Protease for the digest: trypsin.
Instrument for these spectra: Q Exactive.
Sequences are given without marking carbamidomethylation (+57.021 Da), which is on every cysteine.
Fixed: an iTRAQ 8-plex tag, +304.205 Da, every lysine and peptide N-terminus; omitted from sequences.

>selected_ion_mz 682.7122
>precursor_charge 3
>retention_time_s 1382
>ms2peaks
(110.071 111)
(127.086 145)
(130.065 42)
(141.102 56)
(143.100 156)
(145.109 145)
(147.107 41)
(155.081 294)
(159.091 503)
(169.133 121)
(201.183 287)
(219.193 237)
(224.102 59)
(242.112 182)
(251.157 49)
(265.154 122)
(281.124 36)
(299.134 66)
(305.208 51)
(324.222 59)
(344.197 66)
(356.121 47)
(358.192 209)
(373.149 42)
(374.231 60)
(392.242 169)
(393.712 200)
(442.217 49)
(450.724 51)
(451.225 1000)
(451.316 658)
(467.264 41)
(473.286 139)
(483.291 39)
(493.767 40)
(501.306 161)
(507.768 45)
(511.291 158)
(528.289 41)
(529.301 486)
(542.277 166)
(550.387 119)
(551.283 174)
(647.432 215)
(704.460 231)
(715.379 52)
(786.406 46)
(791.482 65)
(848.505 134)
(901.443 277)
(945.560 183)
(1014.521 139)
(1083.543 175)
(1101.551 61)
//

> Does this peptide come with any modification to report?
Negative.

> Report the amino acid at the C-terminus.
Lysine [K].

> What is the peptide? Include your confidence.
SHWADLSPGSGPVK (99%)

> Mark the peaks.
immonium H at 110.071, internal PG-CO at 127.086, internal PG at 155.081, immonium W at 159.091, internal SPG-H2O at 224.102, internal SPG at 242.112, b2 2+ at 265.154, internal PGSG at 299.134, y3 2+ at 324.222, b3 2+ at 358.192, internal WAD at 373.149, b1 at 392.242, b4 2+ at 393.712, b5-H2O 2+ at 442.217, b5 2+ at 451.225, y1 at 451.316, y7 2+ at 473.286, a2 at 501.306, b6 2+ at 507.768, b2-H2O at 511.291, b2 at 529.301, b7-H2O 2+ at 542.277, y2 at 550.387, b7 2+ at 551.283, y3 at 647.432, y4 at 704.460, b3 at 715.379, b4 at 786.406, y5 at 791.482, y6 at 848.505, b5 at 901.443, y7 at 945.560, b6 at 1014.521, b7-H2O at 1083.543, b7 at 1101.551

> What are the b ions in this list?
b1, b2, b3, b4, b5, b6 and b7.

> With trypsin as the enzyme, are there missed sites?
Zero missed sites.

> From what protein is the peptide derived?
Hemoglobin subunit alpha (Q8JH84), residues 45 to 58.

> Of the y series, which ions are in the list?
y1, y2, y3, y4, y5, y6 and y7.